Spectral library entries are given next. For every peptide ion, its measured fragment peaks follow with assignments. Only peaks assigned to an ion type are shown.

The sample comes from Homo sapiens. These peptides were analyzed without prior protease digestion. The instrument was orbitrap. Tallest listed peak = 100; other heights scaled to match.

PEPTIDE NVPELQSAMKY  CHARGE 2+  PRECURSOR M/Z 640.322
(101.071, 2) (immonium Q)
(136.076, 9) (immonium Y)
(182.081, 9) (y1)
(186.124, 65) (a2)
(199.108, 5) (internal-PE-CO)
(214.119, 13) (b2)
(227.103, 14) (internal-PE)
(243.134, 2) (internal-EL)
(260.143, 3) (internal-MK)
(310.176, 6) (y2)
(340.186, 7) (internal-PEL)
(468.244, 7) (internal-PELQ)
(555.276, 2) (internal-PELQS)
(599.284, 6) (y5)
(626.312, 8) (internal-PELQSA)
(681.359, 4) (b6)
(727.343, 4) (y6)
(840.428, 15) (y7)
(969.469, 6) (y8)
(1066.522, 100) (y9)
Reliability: firm

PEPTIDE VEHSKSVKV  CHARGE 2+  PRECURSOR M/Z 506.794
(72.082, 17) (immonium V)
(84.081, 14) (immonium K-NH3)
(102.055, 3) (immonium E)
(201.123, 15) (a2)
(229.119, 8) (b2)
(246.181, 10) (y2)
(366.177, 10) (b3)
(383.731, 10) (y7-H2O(2+))
(497.788, 6) (parent-H2O(2+))
(560.379, 3) (y5)
(647.406, 13) (y6)
(650.325, 5) (b6-H2O)
(668.339, 3) (b6)
(749.396, 9) (b7-H2O)
(767.406, 7) (b7)
(784.465, 60) (y7)
(895.500, 37) (b8)
(913.510, 33) (y8)
(1012.580, 100) (parent)
Reliability: firm

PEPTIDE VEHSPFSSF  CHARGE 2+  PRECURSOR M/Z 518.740
(72.081, 30) (immonium V)
(84.045, 13) (immonium E-H2O)
(120.081, 93) (immonium F)
(166.086, 100) (y1)
(201.124, 17) (a2)
(253.119, 38) (y2)
(366.177, 20) (b3)
(453.208, 36) (b4)
(697.330, 22) (b6)
(766.356, 10) (b7-H2O)
(784.361, 11) (b7)
Reliability: firm

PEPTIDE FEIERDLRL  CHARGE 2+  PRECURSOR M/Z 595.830
(86.097, 3) (immonium L/I)
(120.081, 3) (immonium F)
(249.124, 3) (a2)
(277.119, 3) (b2)
(288.203, 6) (y2)
(336.711, 1) (y5(2+))
(401.287, 16) (y3)
(784.430, 2) (y6-NH3)
(790.373, 25) (b6)
(897.520, 2) (y7-NH3)
(914.541, 4) (y7)
(1059.559, 3) (b8)
(1190.653, 100) (parent)
Reliability: firm